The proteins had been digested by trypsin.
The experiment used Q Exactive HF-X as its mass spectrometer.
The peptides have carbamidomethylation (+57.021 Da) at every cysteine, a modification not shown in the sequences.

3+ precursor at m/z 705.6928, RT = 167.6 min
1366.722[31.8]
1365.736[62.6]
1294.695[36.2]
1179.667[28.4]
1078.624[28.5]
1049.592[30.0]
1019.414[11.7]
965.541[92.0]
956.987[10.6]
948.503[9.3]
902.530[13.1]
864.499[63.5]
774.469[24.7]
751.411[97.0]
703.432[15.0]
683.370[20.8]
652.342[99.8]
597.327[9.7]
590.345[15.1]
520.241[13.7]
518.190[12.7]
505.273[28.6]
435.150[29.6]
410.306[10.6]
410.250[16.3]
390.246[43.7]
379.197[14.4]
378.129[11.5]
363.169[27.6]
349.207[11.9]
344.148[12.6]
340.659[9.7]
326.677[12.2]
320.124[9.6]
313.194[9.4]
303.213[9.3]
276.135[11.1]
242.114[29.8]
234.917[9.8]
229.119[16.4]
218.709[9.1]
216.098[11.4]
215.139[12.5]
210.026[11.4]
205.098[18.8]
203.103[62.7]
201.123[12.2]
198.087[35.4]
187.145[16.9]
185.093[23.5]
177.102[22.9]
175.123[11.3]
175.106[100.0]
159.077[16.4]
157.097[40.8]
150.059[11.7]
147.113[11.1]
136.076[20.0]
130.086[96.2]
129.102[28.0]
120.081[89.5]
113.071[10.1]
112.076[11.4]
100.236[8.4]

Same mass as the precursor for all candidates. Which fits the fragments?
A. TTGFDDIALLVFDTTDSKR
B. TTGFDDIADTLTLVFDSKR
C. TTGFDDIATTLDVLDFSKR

Final answer: B, TTGFDDIADTLTLVFDSKR. Counting the matched b and y ions gives 8 for A, 16 for B and 11 for C.

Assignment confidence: 99%
Labelled peaks: 120.081 -> imm. F; 159.077 -> internal TG; 175.106 -> a2; 177.102 -> internal GF-CO; 185.093 -> b2-H2O; 187.145 -> internal TL-CO; 201.123 -> internal DI-CO; 203.103 -> b2; 205.098 -> internal GF; 215.139 -> internal TL; 229.119 -> internal DI; 242.114 -> b3-H2O; 303.213 -> y2; 320.124 -> internal GFD; 326.677 -> y5(2+); 378.129 -> internal FDD; 390.246 -> y3; 435.150 -> internal GFDD; 505.273 -> y4; 590.345 -> y10(2+); 652.342 -> y5; 683.370 -> y12(2+); 751.411 -> y6; 864.499 -> y7; 948.503 -> y8-NH3; 956.987 -> y17(2+); 965.541 -> y8; 1078.624 -> y9; 1179.667 -> y10; 1294.695 -> y11; 1365.736 -> y12